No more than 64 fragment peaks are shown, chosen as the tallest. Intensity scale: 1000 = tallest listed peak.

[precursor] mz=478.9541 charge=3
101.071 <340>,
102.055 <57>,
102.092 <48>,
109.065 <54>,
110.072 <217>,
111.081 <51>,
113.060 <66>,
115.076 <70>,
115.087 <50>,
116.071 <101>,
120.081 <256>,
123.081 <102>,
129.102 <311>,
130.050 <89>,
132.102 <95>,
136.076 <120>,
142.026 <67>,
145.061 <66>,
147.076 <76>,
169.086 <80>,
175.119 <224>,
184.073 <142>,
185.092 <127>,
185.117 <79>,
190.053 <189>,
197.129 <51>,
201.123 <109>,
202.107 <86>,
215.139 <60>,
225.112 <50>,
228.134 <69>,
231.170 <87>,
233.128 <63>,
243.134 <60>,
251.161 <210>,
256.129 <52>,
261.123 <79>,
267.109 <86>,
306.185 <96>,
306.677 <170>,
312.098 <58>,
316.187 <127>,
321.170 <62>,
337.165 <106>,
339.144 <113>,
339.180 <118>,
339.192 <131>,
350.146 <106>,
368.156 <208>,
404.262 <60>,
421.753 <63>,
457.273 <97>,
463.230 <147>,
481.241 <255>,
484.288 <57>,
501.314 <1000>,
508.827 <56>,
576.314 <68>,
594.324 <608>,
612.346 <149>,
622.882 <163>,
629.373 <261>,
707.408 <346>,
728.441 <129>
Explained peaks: 101.071 (Q immonium); 102.055 (a1); 110.072 (H immonium); 130.050 (b1); 175.119 (y1); 197.129 (int(TI-18)); 215.139 (int(TI)); 228.134 (int(VQ)); 251.161 (y4^2); 267.109 (b2); 306.185 (y5-18^2); 306.677 (y5-17^2); 350.146 (b3-18); 368.156 (b3); 404.262 (y3); 463.230 (b4-18); 481.241 (b4); 484.288 (y4-17); 501.314 (y4); 576.314 (b5-18); 594.324 (b5); 612.346 (y5-17); 629.373 (y5); 707.408 (b6); 728.441 (y6)
Rank 1: [Acetyl]-SHTILLVQPTKR (prob. 99%)
Modified residues: acetylation on the N-terminus; Elemental formula: C64H111N19O18; Theoretical neutral mass: 1433.8354 Da; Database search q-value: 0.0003; Source protein: Enhancer of rudimentary homolog (Erh, P84089); Protein positions: 2-13; Species: Mus musculus; Order taken from the database: T10-K11

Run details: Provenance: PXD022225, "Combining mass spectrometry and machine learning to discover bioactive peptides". Sample organism: Mus musculus. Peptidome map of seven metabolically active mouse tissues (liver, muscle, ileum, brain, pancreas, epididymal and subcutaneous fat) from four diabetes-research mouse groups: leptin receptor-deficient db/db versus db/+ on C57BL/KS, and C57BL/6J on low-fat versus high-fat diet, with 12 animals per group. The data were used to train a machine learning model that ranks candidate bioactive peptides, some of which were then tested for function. Experimental condition: material: brain; strain: C57BL/KS; genotype: Lepr db/+; health: lean control; time: age 15 weeks. The peptides under study were measured in the absence of a protease digestion step. Dissociation method: HCD.